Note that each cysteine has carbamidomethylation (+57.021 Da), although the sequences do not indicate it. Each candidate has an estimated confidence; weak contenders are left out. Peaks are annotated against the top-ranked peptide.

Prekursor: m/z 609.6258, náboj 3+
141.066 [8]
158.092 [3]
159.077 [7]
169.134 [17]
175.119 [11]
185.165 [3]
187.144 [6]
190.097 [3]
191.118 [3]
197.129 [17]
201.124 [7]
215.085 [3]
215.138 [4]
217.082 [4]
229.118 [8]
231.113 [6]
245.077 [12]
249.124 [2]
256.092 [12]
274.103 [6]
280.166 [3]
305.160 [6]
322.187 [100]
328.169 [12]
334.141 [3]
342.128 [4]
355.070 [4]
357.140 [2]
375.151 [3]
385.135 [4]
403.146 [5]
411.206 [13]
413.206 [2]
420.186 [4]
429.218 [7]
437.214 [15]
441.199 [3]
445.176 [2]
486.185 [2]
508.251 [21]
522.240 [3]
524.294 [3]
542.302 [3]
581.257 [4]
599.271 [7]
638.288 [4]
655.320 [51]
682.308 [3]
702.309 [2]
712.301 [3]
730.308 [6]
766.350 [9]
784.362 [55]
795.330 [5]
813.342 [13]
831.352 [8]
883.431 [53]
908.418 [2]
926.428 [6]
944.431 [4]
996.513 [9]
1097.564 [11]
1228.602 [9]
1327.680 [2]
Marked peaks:
175.119: y1 +R
322.187: y2 +F
437.214: y3 +D
508.251: y4 +A
655.320: y5 +F
784.362: y6 +E
883.431: y7 +V
996.513: y8 +I
1097.564: y9 +T
1228.602: y10 +M
1327.680: y11 +V
159.077: b2 +GT
274.103: b3 +D
403.146: b4 +E
599.271: b6 +PV
730.308: b7 +M
831.352: b8 +T
944.431: b9 +I
158.092: y1-NH3
305.160: y2-NH3
420.186: y3-NH3
638.288: y5-NH3
766.350: y6-H2O
141.066: b2-H2O
256.092: b3-H2O
385.135: b4-H2O
581.257: b6-H2O
712.301: b7-H2O
813.342: b8-H2O
926.428: b9-H2O
375.151: a4
702.309: a7
169.134: PV-CO internal
187.144: TI-CO internal
197.129: PV internal
201.124: VE-CO internal
215.138: TI internal
217.082: TD internal
229.118: VE internal
245.077: DE internal
328.169: PVM internal
334.141: FAD internal
342.128: DEP internal
429.218: PVMT internal
441.199: DEPV internal
542.302: PVMTI internal
Top candidate: GTDEPVMTIVEFADFR (very high, 99%)
Chemical formula: C81H123N19O27S; Calculated monoisotopic mass: 1825.8557 Da; Mass error: -0.0 ppm; Explained intensity: 90%; Bond coverage: 14 of 15; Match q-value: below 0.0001; Protein match: Fused vitamin K epoxide reductase/thioredoxin (B9G79_08610, A0A1Z3N884); Protein's organism: Bdellovibrio bacteriovorus; Neutral mass: 1825.856 Da; Order taken from the database: G1-T2

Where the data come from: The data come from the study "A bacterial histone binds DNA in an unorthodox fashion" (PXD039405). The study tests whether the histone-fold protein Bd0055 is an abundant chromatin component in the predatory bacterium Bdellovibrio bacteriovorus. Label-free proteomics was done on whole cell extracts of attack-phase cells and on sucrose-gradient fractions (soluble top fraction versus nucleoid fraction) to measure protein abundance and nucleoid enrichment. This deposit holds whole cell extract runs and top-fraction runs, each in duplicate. Sample conditions: organism: Bdellovibrio bacteriovorus; material: cells; extract: whole cell extract; method: Q Exactive, HCD, 120 min gradient. Digestion enzyme: trypsin. The spectra were recorded with HCD fragmentation.